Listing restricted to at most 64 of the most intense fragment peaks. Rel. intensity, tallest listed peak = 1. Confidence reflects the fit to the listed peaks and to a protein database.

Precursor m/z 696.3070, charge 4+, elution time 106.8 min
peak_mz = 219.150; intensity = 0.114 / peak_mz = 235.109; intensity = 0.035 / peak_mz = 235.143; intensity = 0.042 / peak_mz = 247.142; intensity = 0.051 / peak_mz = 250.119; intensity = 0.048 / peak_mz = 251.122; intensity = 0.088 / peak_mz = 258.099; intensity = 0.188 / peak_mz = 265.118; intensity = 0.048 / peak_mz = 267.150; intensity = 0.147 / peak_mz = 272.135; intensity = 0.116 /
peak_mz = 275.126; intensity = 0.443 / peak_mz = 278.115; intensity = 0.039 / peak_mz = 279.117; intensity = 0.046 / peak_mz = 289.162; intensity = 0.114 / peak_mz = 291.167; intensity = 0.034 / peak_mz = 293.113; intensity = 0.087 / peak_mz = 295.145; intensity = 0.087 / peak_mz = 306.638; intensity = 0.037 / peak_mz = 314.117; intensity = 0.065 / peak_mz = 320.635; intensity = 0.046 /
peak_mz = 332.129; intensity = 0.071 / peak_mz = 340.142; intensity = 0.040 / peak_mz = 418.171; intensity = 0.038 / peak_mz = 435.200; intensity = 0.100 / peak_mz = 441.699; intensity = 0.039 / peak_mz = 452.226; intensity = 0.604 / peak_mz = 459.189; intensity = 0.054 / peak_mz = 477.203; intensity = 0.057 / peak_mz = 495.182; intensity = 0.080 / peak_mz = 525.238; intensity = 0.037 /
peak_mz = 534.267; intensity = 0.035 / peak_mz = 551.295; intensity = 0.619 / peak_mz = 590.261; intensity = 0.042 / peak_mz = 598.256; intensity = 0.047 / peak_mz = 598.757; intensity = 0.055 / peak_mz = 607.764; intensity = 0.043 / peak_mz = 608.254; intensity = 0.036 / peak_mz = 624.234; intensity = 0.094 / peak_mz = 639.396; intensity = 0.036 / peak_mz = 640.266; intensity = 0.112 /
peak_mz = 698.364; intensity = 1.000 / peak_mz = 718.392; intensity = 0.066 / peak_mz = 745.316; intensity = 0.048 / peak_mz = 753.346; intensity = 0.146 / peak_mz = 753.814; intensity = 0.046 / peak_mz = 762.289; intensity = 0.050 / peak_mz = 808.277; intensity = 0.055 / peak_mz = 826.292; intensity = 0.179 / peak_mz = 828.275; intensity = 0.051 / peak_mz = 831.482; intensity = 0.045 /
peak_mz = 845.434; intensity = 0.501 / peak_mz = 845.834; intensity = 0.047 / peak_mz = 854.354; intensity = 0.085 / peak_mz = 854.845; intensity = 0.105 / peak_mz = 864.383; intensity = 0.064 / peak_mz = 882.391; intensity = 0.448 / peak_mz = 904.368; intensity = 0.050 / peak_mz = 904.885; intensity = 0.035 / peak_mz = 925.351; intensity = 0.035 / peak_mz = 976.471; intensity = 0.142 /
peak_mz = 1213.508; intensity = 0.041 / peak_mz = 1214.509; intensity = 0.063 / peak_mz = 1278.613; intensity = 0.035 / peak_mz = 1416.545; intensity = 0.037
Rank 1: HHW(ox)YLEPSM(ox)YESDVMFFVYNR - fairly high
Formula: C129H172N30O36S2
Precursor error: -0.1 ppm
Bond coverage: 12 of 20
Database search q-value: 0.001
Neutral mass: 2781.199 Da
Residues whose order the peaks leave open: P7-M9, Y10-V14, N20-R21
Annotated peaks:
* 250.119 = internal-YN-CO
* 251.122 = internal-MF-CO
* 265.118 = internal-YE-CO
* 267.150 = internal-FF-CO
* 272.135 = y2-NH3
* 275.126 = b2
* 278.115 = internal-YN
* 279.117 = internal-MF
* 289.162 = y2
* 293.113 = internal-YE
* 295.145 = internal-FF
* 314.117 = internal-PSM(ox)-H2O
* 320.635 = b4^2+
* 332.129 = internal-PSM(ox)
* 340.142 = internal-HW(ox)
* 435.200 = y3-NH3
* 441.699 = b6^2+
* 452.226 = y3
* 459.189 = b3-H2O
* 477.203 = b3
* 534.267 = y4-NH3
* 551.295 = y4
* 598.256 = b9-H2O^2+
* 598.757 = b9-H2O^2+ isotope
* 624.234 = internal-PSM(ox)YE
* 640.266 = b4
* 698.364 = y5
* 753.346 = b5
* 845.434 = y6
* 864.383 = b6-H2O
* 882.391 = b6
* 976.471 = y7
* 1213.508 = b9

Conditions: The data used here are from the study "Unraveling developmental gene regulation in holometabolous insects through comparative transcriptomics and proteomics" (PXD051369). The sample was prepared from Bombyx mori. The sample: material: whole animal; time: egg, freshly laid (white); stage: egg. Proteins were cut into peptides with trypsin. Instrument: Orbitrap Exploris 480 (fragmentation by HCD).